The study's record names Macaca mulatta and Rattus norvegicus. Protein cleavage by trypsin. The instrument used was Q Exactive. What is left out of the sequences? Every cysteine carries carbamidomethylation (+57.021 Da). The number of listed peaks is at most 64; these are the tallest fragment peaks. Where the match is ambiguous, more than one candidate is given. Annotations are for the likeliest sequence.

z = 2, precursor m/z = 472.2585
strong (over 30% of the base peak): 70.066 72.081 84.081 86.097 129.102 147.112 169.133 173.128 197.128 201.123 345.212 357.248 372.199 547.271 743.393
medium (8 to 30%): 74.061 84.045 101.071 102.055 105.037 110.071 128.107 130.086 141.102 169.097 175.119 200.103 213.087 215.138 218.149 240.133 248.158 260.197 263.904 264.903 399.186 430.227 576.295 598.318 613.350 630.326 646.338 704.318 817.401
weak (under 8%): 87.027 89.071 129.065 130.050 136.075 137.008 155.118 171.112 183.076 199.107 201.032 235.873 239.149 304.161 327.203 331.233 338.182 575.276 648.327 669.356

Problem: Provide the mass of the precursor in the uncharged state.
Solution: Subtract 1.00728 from the m/z and multiply the result by 2: 942.502 Da.

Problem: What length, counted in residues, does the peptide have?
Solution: Its length is 9 residues.

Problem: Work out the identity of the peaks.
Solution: y1 +K = 147.112, y2 +T = 248.158, y3 +P = 345.212, y5 +SD = 547.271, y6 +V = 646.338, y7 +P = 743.393, y7(2+) = 372.199, b2 +VT = 201.123, y1-H2O = 129.102, y1-NH3 = 130.086, y3-H2O = 327.203, a2 = 173.128, internal PVSD = 399.186, immonium P = 70.066, immonium V = 72.081, immonium T = 74.061, immonium K-NH3 = 84.081

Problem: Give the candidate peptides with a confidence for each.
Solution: VTPVSDPTK
Chance of being right: 0.99
Runners-up: nothing close

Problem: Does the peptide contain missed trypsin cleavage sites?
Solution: Zero.

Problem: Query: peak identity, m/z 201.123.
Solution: The identity of the m/z 201.123 peak is b2: the first 2 residues (VT), charge 1+.

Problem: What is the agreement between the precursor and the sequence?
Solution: Expected m/z 472.2584; deviation +0.2 ppm.